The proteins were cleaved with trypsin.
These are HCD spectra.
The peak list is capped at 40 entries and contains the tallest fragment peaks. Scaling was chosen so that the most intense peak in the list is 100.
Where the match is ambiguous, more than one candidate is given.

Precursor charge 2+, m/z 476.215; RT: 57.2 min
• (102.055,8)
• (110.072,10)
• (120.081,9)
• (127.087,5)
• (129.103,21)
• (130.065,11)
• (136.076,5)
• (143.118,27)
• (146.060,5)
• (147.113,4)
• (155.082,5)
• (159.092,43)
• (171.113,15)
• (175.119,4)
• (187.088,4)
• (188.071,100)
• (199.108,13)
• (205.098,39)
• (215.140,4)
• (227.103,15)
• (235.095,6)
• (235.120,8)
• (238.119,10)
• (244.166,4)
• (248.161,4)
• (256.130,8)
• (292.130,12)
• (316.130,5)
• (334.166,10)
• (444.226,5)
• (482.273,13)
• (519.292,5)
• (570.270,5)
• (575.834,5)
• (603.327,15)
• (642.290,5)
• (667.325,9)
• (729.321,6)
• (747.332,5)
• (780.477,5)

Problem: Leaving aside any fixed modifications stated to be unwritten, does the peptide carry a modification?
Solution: No, nothing to report.

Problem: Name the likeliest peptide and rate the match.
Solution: KWEESSW
Est. probability: 90%
Alternative assignments: n/a

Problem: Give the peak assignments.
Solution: 102.055 (E immonium), 159.092 (W immonium), 187.088 (y1-H2O+), 205.098 (y1+), 292.130 (y2+), 444.226 (b3+), 642.290 (b5-H2O+), 729.321 (b6-H2O+), 747.332 (b6+)